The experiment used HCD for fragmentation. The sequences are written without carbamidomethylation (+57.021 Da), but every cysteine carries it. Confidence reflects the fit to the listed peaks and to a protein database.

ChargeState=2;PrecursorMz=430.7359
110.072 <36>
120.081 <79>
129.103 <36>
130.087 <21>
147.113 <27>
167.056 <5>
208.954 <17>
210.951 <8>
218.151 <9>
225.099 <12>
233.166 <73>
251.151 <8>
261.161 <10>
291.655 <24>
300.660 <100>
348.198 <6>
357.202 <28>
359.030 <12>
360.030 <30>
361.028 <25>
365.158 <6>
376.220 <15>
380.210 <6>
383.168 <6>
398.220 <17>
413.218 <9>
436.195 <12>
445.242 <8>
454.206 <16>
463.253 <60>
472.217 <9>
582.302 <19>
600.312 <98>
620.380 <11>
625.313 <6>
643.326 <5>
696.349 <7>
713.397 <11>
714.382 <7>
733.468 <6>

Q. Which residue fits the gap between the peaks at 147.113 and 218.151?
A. The distance between the peaks is 71.038, which fits the residue mass of alanine (A), 71.037.

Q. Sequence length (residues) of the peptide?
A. Number of residues: 8.

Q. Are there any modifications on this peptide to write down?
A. No modification to report.

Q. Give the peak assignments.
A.
110.072,H immonium
120.081,F immonium
129.103,y1-H2O
130.087,y1-NH3
147.113,y1
218.151,y2
225.099,internal-HS
233.166,a2
251.151,internal-LH
261.161,b2
291.655,y6-H2O++
300.660,y6++
348.198,y7-H2O++
357.202,y7++
376.220,y4
380.210,b3-H2O
383.168,internal-HSGT
398.220,b3
445.242,y5-H2O
463.253,y5
582.302,y6-H2O
600.312,y6
625.313,b6-H2O
643.326,b6
696.349,b7-H2O
713.397,y7

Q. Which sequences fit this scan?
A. FLHSGTAK
Certainty: 99%

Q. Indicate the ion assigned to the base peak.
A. The peak at m/z 300.660 is the ion y6++, which here means the last 6 residues (HSGTAK), charge 2+.

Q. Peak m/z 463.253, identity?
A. The ion at m/z 463.253 is y5, corresponding to the last 5 residues (SGTAK), charge 1+.

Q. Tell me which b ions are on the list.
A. b2, b3 and b6.